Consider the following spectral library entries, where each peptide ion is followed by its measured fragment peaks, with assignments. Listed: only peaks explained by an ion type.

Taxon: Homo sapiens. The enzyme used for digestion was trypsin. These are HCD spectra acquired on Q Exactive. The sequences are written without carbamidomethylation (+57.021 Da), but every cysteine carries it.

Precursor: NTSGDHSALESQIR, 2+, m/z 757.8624
110.071/33.0 = immonium H,
158.092/5.1 = y1-NH3,
175.119/26.9 = y1,
188.103/29.5 = a2,
199.071/4.7 = b2-NH3,
216.097/31.2 = b2,
225.097/6.0 = internal-HS,
271.176/11.2 = y2-NH3,
288.203/4.1 = y2,
397.144/4.7 = internal-SGDH,
503.293/32.7 = y4,
520.776/33.8 = y9++,
584.237/5.5 = a6,
606.802/13.8 = y11++,
612.235/15.4 = b6,
632.334/21.5 = y5,
641.310/18.2 = y12-H2O++,
650.316/53.6 = y12++,
681.256/3.6 = b7-H2O,
691.833/11.9 = y13-H2O++,
699.268/15.6 = b7,
700.839/28.3 = y13++,
745.418/36.5 = y6,
748.857/66.7 = prec-H2O++,
749.352/100.0 = prec-NH3++,
770.303/6.9 = b8,
816.455/48.0 = y7,
883.387/6.0 = b9,
903.486/97.5 = y8,
1012.431/16.8 = b10,
1040.546/55.2 = y9,
1155.567/14.2 = y10,
1212.592/22.8 = y11,
1299.626/32.3 = y12
Match probability: 99%

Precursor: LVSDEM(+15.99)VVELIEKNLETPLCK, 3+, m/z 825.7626
102.055/9.2 = immonium E,
129.102/39.4 = y1-H2O,
130.086/5.4 = y1-NH3,
133.043/3.3 = immonium C(cam),
147.113/9.3 = y1,
185.165/100.0 = a2,
187.107/2.7 = internal-VS,
201.123/8.1 = internal-VE-CO,
203.066/4.4 = internal-SD,
213.160/33.2 = b2,
229.118/10.9 = internal-VE,
243.134/5.9 = internal-EL,
245.076/2.6 = internal-DE,
259.074/3.2 = internal-EM(+15.99)-H2O,
277.085/6.0 = internal-EM(+15.99),
289.132/3.3 = y2-H2O,
300.191/3.6 = b3,
307.143/23.0 = y2,
332.108/6.3 = internal-SDE,
342.202/2.6 = internal-VEL,
346.178/3.1 = internal-M(+15.99)VV,
371.174/5.3 = internal-PLC,
392.112/5.2 = internal-DEM(+15.99),
479.143/14.8 = internal-SDEM(+15.99),
517.279/48.3 = y4,
616.319/3.0 = y10++,
618.327/19.7 = y5,
729.405/3.3 = y12++,
747.369/9.0 = y6,
785.412/3.1 = y13-NH3++,
790.363/3.0 = b7,
793.925/8.0 = y13++,
843.460/13.1 = y14++,
860.454/7.1 = y7,
892.992/9.7 = y15++,
934.513/4.6 = y16-CH4SO++,
966.512/6.1 = y16++,
974.495/17.7 = y8,
999.030/2.8 = y17-CH4SO++,
1018.474/3.0 = b9,
1031.028/4.3 = y17++,
1056.543/3.9 = y18-CH4SO++,
1088.543/6.9 = y18++,
1100.062/30.8 = y19-CH4SO++,
1102.589/15.2 = y9,
1123.047/3.8 = y19-H2O++,
1123.548/6.3 = y19-NH3++,
1132.059/37.7 = y19++,
1231.634/20.2 = y10,
1344.720/14.6 = y11,
1457.803/11.6 = y12,
1586.842/14.5 = y13,
1685.908/9.1 = y14
Match probability: 99%

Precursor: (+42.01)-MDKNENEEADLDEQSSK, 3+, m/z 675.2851
101.071/12.8 = immonium Q,
102.055/73.6 = immonium E,
104.053/49.3 = immonium M,
129.102/84.3 = y1-H2O,
146.063/63.6 = a1,
147.112/22.7 = y1,
174.058/60.3 = b1,
234.144/16.9 = y2,
321.176/34.7 = y3,
373.134/12.7 = internal-ENE,
431.224/6.8 = y4-H2O,
432.208/7.1 = y4-NH3,
449.235/19.9 = y4,
452.178/6.2 = b7++,
508.187/7.0 = b8-NH3++,
513.214/6.2 = b4-H2O,
531.225/7.5 = b4,
560.265/7.6 = y5-H2O,
578.277/47.6 = y5,
660.266/27.8 = b5,
693.302/100.0 = y6,
757.278/18.0 = b6-NH3,
774.304/21.3 = b6,
806.387/56.8 = y7,
886.326/19.4 = b7-NH3,
921.413/87.0 = y8,
925.894/6.3 = y16++,
974.437/6.0 = y9-H2O,
992.451/80.5 = y9,
1121.492/19.7 = y10,
1218.455/28.8 = b10
Match probability: 99%

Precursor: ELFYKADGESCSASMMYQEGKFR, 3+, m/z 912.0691
102.055/4.9 = a1,
104.053/19.6 = immonium M,
120.081/48.3 = immonium F,
133.043/16.3 = immonium C(cam),
136.075/33.9 = immonium Y,
159.076/5.0 = internal-SA,
175.119/22.6 = y1,
187.071/6.5 = internal-AD,
215.139/63.7 = a2,
225.123/13.8 = b2-H2O,
243.134/65.8 = b2,
244.093/6.4 = internal-ADG,
248.070/7.7 = internal-SC,
292.128/5.7 = internal-YQ,
292.165/17.8 = internal-YK,
322.187/21.3 = y2,
372.191/17.5 = b3-H2O,
390.201/31.8 = b3,
450.280/5.2 = y3,
464.237/11.0 = y7++,
507.302/42.6 = y4,
529.757/14.2 = y8++,
535.253/5.6 = b4-H2O,
553.263/5.9 = b4,
561.759/7.0 = b10-H2O++,
595.276/7.8 = y9++,
636.345/36.8 = y5,
638.793/12.9 = y10++,
639.293/13.8 = y10++ iso1,
674.309/5.9 = y11++,
674.812/6.3 = y11++ iso1,
734.386/9.1 = b6-H2O,
747.378/10.6 = y6-NH3,
752.396/8.2 = b6,
764.323/9.0 = b14-H2O++,
764.402/56.3 = y6,
764.823/13.2 = b14-H2O++ iso1,
841.358/8.4 = y14++,
849.411/7.0 = b7-H2O,
867.423/13.1 = b7,
906.400/15.0 = prec-NH3+++,
910.441/7.5 = y7-NH3,
927.466/100.0 = y7,
934.387/9.1 = y16++,
934.891/17.4 = y16++ iso1,
991.903/10.6 = y17++,
992.405/18.9 = y17++ iso1,
1018.917/7.4 = y18-NH3++,
1027.421/22.2 = y18++,
1027.922/41.8 = y18++ iso1,
1035.480/13.7 = b9-H2O,
1053.483/10.9 = b9,
1058.507/81.7 = y8,
1082.960/7.8 = y19-NH3++,
1091.467/21.0 = y19++,
1091.972/39.7 = y19++ iso1,
1122.501/8.6 = b10-H2O,
1140.522/7.8 = b10,
1173.007/7.8 = y20++,
1189.546/44.3 = y9,
1238.030/5.1 = y21-NH3++,
1259.560/6.9 = y10-NH3,
1276.578/64.6 = y10,
1347.617/19.9 = y11,
1348.621/22.4 = y11 iso1,
1434.642/18.2 = y12,
1435.652/21.1 = y12 iso1,
1527.641/6.7 = b14-H2O,
1594.674/4.8 = y13
Match probability: 99%